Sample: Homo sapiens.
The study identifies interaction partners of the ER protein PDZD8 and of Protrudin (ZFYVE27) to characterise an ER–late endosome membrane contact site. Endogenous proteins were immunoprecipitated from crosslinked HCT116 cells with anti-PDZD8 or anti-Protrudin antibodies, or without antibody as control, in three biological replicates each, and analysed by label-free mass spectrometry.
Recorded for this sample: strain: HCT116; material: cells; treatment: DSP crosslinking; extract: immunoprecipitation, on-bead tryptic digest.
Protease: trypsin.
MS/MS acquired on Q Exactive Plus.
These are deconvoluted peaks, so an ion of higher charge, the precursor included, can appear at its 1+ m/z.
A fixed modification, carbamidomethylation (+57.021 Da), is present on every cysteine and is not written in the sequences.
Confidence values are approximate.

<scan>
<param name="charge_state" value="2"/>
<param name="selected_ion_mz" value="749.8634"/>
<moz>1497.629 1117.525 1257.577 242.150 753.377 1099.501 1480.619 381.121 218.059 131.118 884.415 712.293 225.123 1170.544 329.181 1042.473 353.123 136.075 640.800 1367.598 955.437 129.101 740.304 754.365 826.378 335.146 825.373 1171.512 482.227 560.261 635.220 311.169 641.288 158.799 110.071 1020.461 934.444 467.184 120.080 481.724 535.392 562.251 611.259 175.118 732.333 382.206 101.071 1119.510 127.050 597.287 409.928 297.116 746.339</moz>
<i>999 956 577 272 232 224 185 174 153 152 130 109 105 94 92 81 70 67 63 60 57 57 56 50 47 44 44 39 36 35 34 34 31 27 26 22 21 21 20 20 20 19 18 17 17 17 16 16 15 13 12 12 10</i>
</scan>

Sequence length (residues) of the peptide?
Its length is 15 residues.

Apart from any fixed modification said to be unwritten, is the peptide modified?
Nope.

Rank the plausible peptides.
LQSAGSAMPTSSSFK
Chance of being right: 99%

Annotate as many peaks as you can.
101.071 immonium Q, 120.080 immonium F, 129.101 y1-H2O, 225.123 b2-NH3, 242.150 b2, 311.169 b3-H2O, 329.181 b3, 382.206 b4-H2O, 746.339 b8, 753.377 y7, 826.378 b9-NH3, 884.415 y8, 955.437 y9, 1042.473 y10, 1099.501 y11, 1170.544 y12, 1257.577 y13

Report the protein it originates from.
Centrosomal protein of 170 kDa (CEP170, Q5SW79), residues 1268 to 1282.

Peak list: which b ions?
b2, b3 and b8.